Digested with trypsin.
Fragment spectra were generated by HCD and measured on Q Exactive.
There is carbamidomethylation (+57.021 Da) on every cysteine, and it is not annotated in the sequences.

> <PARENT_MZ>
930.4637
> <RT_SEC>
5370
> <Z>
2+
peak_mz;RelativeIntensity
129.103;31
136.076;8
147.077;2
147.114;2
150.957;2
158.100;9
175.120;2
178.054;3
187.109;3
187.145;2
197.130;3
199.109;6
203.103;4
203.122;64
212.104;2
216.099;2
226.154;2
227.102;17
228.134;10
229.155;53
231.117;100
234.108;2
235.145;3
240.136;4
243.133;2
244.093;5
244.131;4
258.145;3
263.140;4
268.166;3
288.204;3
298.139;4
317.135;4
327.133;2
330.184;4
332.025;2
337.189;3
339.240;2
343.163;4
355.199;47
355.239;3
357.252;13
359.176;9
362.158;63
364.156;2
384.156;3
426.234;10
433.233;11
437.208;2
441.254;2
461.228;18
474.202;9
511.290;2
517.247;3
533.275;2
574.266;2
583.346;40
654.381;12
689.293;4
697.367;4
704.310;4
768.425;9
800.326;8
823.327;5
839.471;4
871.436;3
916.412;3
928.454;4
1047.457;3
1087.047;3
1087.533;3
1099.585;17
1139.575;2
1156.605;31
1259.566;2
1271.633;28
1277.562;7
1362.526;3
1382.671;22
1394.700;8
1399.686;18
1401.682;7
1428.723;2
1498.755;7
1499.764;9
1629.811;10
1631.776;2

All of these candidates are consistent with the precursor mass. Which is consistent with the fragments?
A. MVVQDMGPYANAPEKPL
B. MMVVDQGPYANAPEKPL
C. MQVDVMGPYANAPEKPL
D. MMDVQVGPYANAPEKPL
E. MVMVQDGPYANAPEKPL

MVMVQDGPYANAPEKPL, listed as E.

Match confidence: 99%
Fragment matches: imm. Y at 136.076 | int(PE-CO) at 199.109 | a2 at 203.122 | int(QD-CO) at 216.099 | int(KP) at 226.154 | int(PE) at 227.102 | int(VQ) at 228.134 | y2 at 229.155 | b2 at 231.117 | int(EK-H2O) at 240.136 | int(QD) at 244.093 | int(EK) at 258.145 | int(APE) at 298.139 | int(VMV) at 330.184 | int(PEK-H2O) at 337.189 | y3-H2O at 339.240 | int(VQD) at 343.163 | int(PEK) at 355.199 | y3 at 357.252 | int(MVQ) at 359.176 | b3 at 362.158 | int(APEK) at 426.234 | a4 at 433.233 | b4 at 461.228 | int(MVQD) at 474.202 | y5 at 583.346 | y6 at 654.381 | b6 at 704.310 | y7 at 768.425 | y8 at 839.471 | y10 at 1099.585 | y11-NH3 at 1139.575 | y11 at 1156.605 | b12-H2O at 1259.566 | y12 at 1271.633 | b12 at 1277.562 | y13-NH3 at 1382.671 | y13 at 1399.686 | y14 at 1498.755 | y14 iso1 at 1499.764 | y15 at 1629.811 | b15 at 1631.776